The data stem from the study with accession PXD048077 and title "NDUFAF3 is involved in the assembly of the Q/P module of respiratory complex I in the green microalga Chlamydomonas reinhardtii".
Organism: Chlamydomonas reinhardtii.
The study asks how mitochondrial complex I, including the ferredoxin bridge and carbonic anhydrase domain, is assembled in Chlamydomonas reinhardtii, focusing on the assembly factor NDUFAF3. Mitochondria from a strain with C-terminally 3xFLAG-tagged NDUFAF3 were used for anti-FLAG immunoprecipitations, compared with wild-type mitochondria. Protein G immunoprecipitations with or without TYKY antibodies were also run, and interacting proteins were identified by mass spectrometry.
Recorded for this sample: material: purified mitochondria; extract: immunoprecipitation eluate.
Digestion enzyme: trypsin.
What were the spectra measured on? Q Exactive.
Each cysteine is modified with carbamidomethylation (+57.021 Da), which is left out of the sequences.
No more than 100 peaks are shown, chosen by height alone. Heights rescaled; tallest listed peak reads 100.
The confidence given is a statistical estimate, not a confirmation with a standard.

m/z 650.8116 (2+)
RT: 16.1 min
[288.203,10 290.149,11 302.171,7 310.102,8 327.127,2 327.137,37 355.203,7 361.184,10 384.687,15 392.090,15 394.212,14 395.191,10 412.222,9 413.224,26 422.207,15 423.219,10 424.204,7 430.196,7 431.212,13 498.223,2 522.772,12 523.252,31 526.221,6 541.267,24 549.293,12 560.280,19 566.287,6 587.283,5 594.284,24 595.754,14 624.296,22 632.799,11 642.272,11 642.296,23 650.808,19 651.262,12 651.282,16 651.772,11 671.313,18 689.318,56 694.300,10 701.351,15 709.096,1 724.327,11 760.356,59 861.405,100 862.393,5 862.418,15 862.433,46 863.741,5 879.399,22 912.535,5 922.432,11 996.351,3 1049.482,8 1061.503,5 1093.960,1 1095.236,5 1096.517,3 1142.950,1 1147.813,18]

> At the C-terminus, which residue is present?
It is arginine (R).

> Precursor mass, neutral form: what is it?
1299.609 Da, obtained as 2 × (m/z − 1.00728).

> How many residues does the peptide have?
A total of 12 residues.

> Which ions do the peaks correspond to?
y2 = 290.15, y3 = 361.18, y5 = 560.28, y6 = 689.32, y7 = 760.36, y8 = 861.41, y8^2 = 431.21, y10 = 1061.50, b3 = 327.13, b5 = 541.27, y6-H2O = 671.31, b3-NH3 = 310.10, b4-H2O = 422.21, b5-H2O = 523.25, b6-H2O = 594.28, b7-NH3 = 724.33, b9-H2O = 922.43, precursor-NH3^2 = 642.30, precursor^2 = 650.81, internal SLT = 302.17, internal TAEQ = 430.20

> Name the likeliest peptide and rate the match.
1. (-17.03)-QQSLTAEQAADR	firm

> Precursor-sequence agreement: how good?
The deviation from the calculated m/z of 650.8100 is +2.4 ppm.

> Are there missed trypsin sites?
No missed cleavages.

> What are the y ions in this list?
y2, y3, y5, y6, y7, y8 and y10.